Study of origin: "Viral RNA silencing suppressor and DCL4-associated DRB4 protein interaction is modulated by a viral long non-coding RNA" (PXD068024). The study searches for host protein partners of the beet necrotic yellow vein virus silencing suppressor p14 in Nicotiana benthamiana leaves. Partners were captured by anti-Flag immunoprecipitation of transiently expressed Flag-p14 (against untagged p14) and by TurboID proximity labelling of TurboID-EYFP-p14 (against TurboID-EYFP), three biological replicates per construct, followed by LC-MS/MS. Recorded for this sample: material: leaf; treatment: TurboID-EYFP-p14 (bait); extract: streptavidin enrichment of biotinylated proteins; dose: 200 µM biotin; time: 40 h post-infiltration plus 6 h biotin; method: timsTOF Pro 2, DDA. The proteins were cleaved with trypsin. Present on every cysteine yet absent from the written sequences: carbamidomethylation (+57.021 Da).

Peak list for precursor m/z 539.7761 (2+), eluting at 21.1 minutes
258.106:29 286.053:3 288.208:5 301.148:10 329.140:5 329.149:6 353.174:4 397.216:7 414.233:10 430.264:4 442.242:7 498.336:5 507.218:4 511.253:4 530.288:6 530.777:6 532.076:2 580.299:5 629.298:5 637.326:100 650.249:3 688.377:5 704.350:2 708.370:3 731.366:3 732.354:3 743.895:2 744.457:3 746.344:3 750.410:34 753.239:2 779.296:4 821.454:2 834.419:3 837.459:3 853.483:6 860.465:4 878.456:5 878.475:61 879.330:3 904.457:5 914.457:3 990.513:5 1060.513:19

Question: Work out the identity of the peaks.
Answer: 288.208 is y2 +LR; 580.299 is y4 +EY; 637.326 is y5 +G; 750.410 is y6 +I; 821.454 is y7 +A; 878.475 is y8 +G; 258.106 is b3 +AEG; 329.149 is b4 +A; 904.457 is b9; 860.465 is y8-H2O; 530.777 is precursor-H2O++

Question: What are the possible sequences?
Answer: AEGAIGEYLR, 0.99

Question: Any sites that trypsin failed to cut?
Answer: Missed sites: 0.

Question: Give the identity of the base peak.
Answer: The signal at m/z 637.326 is annotated y5: the last 5 residues (GEYLR), charge 1+.

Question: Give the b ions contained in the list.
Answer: b3, b4 and b9.

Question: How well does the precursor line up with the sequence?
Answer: Using the theoretical m/z of 539.7800, one obtains an error of -7.2 ppm.